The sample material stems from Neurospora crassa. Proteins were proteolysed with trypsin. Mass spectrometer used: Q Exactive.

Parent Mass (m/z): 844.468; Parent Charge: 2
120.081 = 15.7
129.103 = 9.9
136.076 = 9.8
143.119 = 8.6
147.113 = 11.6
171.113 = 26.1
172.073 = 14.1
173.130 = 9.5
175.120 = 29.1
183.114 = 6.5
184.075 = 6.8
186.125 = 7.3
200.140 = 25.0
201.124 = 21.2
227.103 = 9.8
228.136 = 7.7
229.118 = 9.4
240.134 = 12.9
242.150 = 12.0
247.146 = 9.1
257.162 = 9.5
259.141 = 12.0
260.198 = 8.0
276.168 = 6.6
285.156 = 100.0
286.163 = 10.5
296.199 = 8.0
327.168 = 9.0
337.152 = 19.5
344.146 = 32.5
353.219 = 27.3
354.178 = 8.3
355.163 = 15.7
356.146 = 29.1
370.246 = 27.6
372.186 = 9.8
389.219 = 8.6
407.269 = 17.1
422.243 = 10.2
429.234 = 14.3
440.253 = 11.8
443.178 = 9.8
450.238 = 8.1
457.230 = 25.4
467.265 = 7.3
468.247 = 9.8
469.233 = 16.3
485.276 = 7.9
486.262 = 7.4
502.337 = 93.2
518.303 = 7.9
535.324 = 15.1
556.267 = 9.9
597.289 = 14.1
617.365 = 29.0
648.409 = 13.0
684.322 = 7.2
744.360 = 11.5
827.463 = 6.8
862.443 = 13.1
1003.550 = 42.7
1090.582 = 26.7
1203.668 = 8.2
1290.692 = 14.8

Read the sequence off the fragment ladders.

Precursor m/z = 844.468, charge = 2+, neutral mass = 1686.921 Da.

Take water plus a proton (19.018) as the start and read the y series from the C-terminus:
y1 147.113: +128.095 = K
y2 260.198: +113.085 = L/I
y3 407.269: +147.071 = F
y4 535.324: +128.055 = Q
y5 648.409: +113.085 = L/I
y(n) 1003.550: +355.141 = a gap, not read here
y(n) 1090.582: +87.032 = S
y(n) 1203.668: +113.086 = L/I
y(n) 1290.692: +87.024 = S
Remaining mass between the last y ion and MH+: 397.24 = a gap, not read here

b-ion series, N-terminus onward, starting at 1.007 (a proton):
b2 171.113: +170.106 = perhaps A + V, or G + L/I (order unknown)
b3 285.156: +114.043 = N
b5 485.276: +200.120 = perhaps L/I + S, or T + V (order unknown)

Between the cleavages of b 285.156 and y 1290.692, by the precursor mass: 113.09 = L/I

So far the sequence reads (170.106 Da)NLSLS(355.141 Da)LQFLK, with masses in place of the unread parts. I and L are not distinguished.

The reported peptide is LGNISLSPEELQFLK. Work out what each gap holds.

170.106 Da is LG, whose residues add up to 170.106.
355.141 Da is PEE, whose residues add up to 355.138.
Whole peptide: calculated 1686.919 Da, measured 1686.921.

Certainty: near certain
Ion assignments:
120.08,imm(F)
129.10,y1-H2O+
143.12,a2+
147.11,y1+
171.11,b2+
257.16,a3+
260.20,y2+
285.16,b3+
356.15,internal PEE
372.19,internal GNIS
389.22,internal LQF
407.27,y3+
443.18,internal SPEE
467.27,b5-H2O+
468.25,b5-NH3+
469.23,internal PEEL
485.28,b5+
518.30,y4-NH3+
535.32,y4+
597.29,internal PEELQ
648.41,y5+
744.36,internal PEELQF
1003.55,y8+
1090.58,y9+
1203.67,y10+
1290.69,y11+